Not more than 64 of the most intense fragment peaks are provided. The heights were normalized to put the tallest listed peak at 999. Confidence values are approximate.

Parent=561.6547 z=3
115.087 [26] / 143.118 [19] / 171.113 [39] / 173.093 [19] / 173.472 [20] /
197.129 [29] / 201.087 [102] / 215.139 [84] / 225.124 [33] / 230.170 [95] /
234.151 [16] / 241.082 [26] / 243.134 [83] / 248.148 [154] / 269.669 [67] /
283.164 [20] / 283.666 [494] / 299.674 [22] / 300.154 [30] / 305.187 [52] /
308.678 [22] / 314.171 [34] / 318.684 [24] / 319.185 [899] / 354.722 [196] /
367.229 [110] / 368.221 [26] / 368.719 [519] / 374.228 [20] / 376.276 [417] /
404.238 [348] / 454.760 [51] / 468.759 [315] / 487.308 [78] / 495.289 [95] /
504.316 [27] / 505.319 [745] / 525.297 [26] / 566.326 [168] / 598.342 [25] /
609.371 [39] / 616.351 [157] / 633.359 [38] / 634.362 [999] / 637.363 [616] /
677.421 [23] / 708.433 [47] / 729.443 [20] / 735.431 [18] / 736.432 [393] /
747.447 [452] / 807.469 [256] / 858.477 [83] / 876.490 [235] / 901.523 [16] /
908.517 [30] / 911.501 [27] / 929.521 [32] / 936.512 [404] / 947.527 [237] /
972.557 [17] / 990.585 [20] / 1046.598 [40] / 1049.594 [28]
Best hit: [TMT6plex]-HQAAVAELEEK[TMT6plex] (almost certain)
Modifications: a TMT 6/10/11-plex tag on the N-terminus and a TMT 6/10/11-plex tag on K11; Formula: C68[13C]8H125N17[15N]2O23; Monoisotopic mass: 1681.9405 Da; Error: +1.1 ppm; Matched intensity: 92%; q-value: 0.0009; Source protein: 60S ribosomal protein L13a (CHLRE_12g532550v5, A0A2K3D4X3); Taxon: Chlamydomonas reinhardtii
Explained peaks: {"int. AV-CO": 143.118, "int. AV": 171.113, "int. AE-CO": 173.093, "int. AE": 201.087, "int. EL-CO": 215.139, "int. EL-H2O": 225.124, "whole tag": 230.170, "int. EL": 243.134, "b2^2": 248.148, "b3^2": 283.666, "int. VAE": 300.154, "y3-H2O^2": 308.678, "int. AEL": 314.171, "b4^2": 319.185, "b1": 367.229, "b5^2": 368.719, "y4^2": 374.228, "y1": 376.276, "b6^2": 404.238, "b7^2": 468.759, "y2-H2O": 487.308, "b2": 495.289, "y2": 505.319, "b8^2": 525.297, "b3": 566.326, "a4": 609.371, "y3-H2O": 616.351, "y3": 634.362, "b4": 637.363, "a5": 708.433, "y4-H2O": 729.443, "b5": 736.432, "y4": 747.447, "b6": 807.469, "y5-H2O": 858.477, "y5": 876.490, "a7": 908.517, "y6-H2O": 929.521, "b7": 936.512, "y6": 947.527, "y7": 1046.598, "b8": 1049.594}

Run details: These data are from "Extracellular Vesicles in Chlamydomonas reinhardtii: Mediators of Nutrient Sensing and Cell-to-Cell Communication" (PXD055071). The sample derives from Chlamydomonas reinhardtii. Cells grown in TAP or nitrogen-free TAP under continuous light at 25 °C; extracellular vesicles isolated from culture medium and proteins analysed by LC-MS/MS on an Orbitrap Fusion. The sample: material: extracellular vesicles from culture medium. Digestion enzyme: trypsin. Measured on Orbitrap Fusion (HCD).